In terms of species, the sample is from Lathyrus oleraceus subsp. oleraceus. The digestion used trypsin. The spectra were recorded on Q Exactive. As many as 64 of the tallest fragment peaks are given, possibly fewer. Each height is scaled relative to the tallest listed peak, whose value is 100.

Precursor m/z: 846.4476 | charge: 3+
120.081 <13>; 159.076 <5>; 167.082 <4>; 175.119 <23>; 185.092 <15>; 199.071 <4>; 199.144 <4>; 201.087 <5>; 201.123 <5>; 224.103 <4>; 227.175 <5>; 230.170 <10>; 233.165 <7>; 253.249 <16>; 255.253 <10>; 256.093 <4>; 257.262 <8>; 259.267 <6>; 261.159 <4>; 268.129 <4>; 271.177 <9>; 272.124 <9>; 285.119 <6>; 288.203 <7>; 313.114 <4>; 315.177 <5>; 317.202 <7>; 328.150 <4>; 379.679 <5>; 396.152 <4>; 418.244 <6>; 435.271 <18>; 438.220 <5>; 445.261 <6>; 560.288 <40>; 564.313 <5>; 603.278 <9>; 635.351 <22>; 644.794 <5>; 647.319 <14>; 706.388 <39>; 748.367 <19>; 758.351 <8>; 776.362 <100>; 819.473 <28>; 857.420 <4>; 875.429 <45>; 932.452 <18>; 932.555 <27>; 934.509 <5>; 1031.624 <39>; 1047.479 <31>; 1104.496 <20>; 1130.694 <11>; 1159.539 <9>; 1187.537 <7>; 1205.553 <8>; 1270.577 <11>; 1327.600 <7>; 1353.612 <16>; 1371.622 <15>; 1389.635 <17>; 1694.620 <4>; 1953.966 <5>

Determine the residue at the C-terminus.
It is arginine (R).

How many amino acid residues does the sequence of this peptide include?
The peptide is 22 residues long.

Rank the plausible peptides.
[+229.1629]-SQDSEVGDGTTTVVLLAAEFLR (prob. 99%)

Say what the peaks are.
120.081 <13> [immonium F]; 159.076 <5> [GT internal]; 167.082 <4> [n/a]; 175.119 <23> [y1]; 185.092 <15> [n/a]; 199.071 <4> [n/a]; 199.144 <4> [VV internal]; 201.087 <5> [AE internal]; 201.123 <5> [TV internal]; 224.103 <4> [n/a]; 227.175 <5> [LL internal]; 230.170 <10> [whole tag]; 233.165 <7> [FL-CO internal]; 253.249 <16> [n/a]; 255.253 <10> [n/a]; 256.093 <4> [n/a]; 257.262 <8> [n/a]; 259.267 <6> [n/a]; 261.159 <4> [FL internal]; 268.129 <4> [n/a]; 271.177 <9> [y2-NH3]; 272.124 <9> [VGD internal]; 285.119 <6> [n/a]; 288.203 <7> [y2]; 313.114 <4> [n/a]; 315.177 <5> [n/a]; 317.202 <7> [b1]; 328.150 <4> [n/a]; 379.679 <5> [n/a]; 396.152 <4> [n/a]; 418.244 <6> [y3-NH3]; 435.271 <18> [y3]; 438.220 <5> [n/a]; 445.261 <6> [b2]; 560.288 <40> [b3]; 564.313 <5> [y4]; 603.278 <9> [n/a]; 635.351 <22> [y5]; 644.794 <5> [n/a]; 647.319 <14> [b4]; 706.388 <39> [y6]; 748.367 <19> [a5]; 758.351 <8> [b5-H2O]; 776.362 <100> [b5]; 819.473 <28> [y7]; 857.420 <4> [b6-H2O]; 875.429 <45> [b6]; 932.452 <18> [b7]; 932.555 <27> [y8]; 934.509 <5> [n/a]; 1031.624 <39> [y9]; 1047.479 <31> [b8]; 1104.496 <20> [b9]; 1130.694 <11> [y10]; 1159.539 <9> [n/a]; 1187.537 <7> [b10-H2O]; 1205.553 <8> [b10]; 1270.577 <11> [n/a]; 1327.600 <7> [n/a]; 1353.612 <16> [n/a]; 1371.622 <15> [n/a]; 1389.635 <17> [b12-H2O]; 1694.620 <4> [n/a]; 1953.966 <5> [n/a]

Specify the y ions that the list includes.
y1, y2, y3, y4, y5, y6, y7, y8, y9 and y10.

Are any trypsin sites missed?
Zero.

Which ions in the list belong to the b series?
b1, b2, b3, b4, b5, b6, b7, b8, b9 and b10.